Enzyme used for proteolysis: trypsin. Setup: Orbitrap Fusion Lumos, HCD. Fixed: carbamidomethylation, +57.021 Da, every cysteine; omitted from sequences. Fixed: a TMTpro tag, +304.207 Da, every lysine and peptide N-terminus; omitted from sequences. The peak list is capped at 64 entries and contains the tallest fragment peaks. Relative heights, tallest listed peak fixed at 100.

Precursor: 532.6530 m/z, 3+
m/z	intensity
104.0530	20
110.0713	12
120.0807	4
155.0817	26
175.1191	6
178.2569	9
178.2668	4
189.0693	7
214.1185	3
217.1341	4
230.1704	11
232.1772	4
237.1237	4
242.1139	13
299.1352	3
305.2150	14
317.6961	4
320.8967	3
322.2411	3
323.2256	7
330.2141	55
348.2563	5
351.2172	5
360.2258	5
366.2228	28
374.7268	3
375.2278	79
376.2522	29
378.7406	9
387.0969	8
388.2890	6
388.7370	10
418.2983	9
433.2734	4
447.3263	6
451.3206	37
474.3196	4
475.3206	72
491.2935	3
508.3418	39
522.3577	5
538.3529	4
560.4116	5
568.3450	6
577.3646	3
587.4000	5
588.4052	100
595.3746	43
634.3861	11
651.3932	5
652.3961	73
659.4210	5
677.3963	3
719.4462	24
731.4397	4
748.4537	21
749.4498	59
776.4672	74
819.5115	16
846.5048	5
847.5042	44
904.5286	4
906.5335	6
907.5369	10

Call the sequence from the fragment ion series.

The precursor ion at m/z 532.6530 carries charge 3+, so its neutral mass is 1594.937 Da.

Start at 19.018 (water plus a proton) and follow the y series from the C-terminus:
y1 451.3206: +432.3028 = K(+304.21)
y2 508.3418: +57.0212 = G
y3 595.3746: +87.0328 = S
y4 652.3961: +57.0215 = G
y5 749.4498: +97.0537 = P
Beyond the last y ion, up to the whole peptide (MH+): 846.49 = residues not identified by this step

For the b series, read from the N-terminus and start from a proton (1.007):
b1 376.2522: +375.2449 = A with the terminal +304.21
b2 475.3206: +99.0684 = V
b3 588.4052: +113.0846 = L/I
b4 719.4462: +131.0410 = M
b5 776.4672: +57.0210 = G
b6 847.5042: +71.0370 = A

We match the spectrum to AVIMGAPGSGK, calculated mass 1594.936 Da. Caveat: nothing in these steps tells L from I.

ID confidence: 99%
What each peak is:
- 104.0530: immonium M
- 155.0817: internal PG
- 189.0693: internal MG
- 242.1139: internal PGS
- 299.1352: internal PGSG
- 305.2150: intact tag
- 317.6961: y4-H2O 2+
- 348.2563: a1
- 366.2228: y5-H2O 2+
- 375.2278: y5 2+
- 376.2522: b1
- 447.3263: a2
- 451.3206: y1
- 475.3206: b2
- 508.3418: y2
- 560.4116: a3
- 577.3646: y3-H2O
- 588.4052: b3
- 595.3746: y3
- 634.3861: y4-H2O
- 652.3961: y4
- 719.4462: b4
- 731.4397: y5-H2O
- 749.4498: y5
- 776.4672: b5
- 819.5115: a6
- 847.5042: b6